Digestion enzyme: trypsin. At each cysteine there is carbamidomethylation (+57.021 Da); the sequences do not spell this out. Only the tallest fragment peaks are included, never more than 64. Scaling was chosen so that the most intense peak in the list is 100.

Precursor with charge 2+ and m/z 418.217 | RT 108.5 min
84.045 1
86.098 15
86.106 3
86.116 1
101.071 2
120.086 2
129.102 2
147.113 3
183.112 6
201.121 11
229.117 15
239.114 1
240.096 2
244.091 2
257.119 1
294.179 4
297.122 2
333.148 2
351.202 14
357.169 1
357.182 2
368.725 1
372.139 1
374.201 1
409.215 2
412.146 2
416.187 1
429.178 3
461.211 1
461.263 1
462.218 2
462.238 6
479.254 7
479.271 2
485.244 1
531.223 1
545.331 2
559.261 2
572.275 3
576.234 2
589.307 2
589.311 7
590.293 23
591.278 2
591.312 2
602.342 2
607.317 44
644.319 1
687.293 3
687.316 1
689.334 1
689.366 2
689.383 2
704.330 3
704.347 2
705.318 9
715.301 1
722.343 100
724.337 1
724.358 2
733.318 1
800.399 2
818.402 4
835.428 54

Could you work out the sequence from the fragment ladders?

Precursor m/z 418.217 at 2+ works out to 834.419 Da neutral mass.

y series from the C-terminal end, starting value H2O + H+ (19.018):
y1 147.113: +128.095 = K
y2 294.179: +147.066 = F
y3 351.202: +57.023 = G
y4 479.254: +128.052 = Q
y5 607.317: +128.063 = Q
y6 722.343: +115.026 = D
Mass difference, last y ion to MH+: 113.08 = L/I

b series, N-terminal residue first, counted from a proton (1.007):
b2 229.117: +228.110 = possibly D + L/I, or E + V, or M + P
b3 357.182: +128.065 = Q
b4 485.244: +128.062 = Q
b6 689.334: +204.090 = possibly F + G
From: last b ion; to: whole peptide (MH+ - H2O); difference: 128.08 = K

We match the spectrum to LDQQGFK, calculated mass 834.424 Da. Telling L from I takes more than these masses.

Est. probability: 99%
Annotated peaks:
- 147.113: y1
- 294.179: y2
- 351.202: y3
- 479.254: y4
- 607.317: y5
- 722.343: y6
- 229.117: b2
- 357.182: b3
- 485.244: b4
- 689.334: b6
- 129.102: y1-H2O
- 462.238: y4-NH3
- 590.293: y5-NH3
- 704.330: y6-H2O
- 705.318: y6-NH3
- 201.121: a2
- 409.215: prec-H2O^2
- 835.428: prec
- 244.091: internal-DQ
- 461.211: internal-QQGF
- 84.045: Q-NH3 immonium
- 86.098: L/I immonium
- 101.071: Q immonium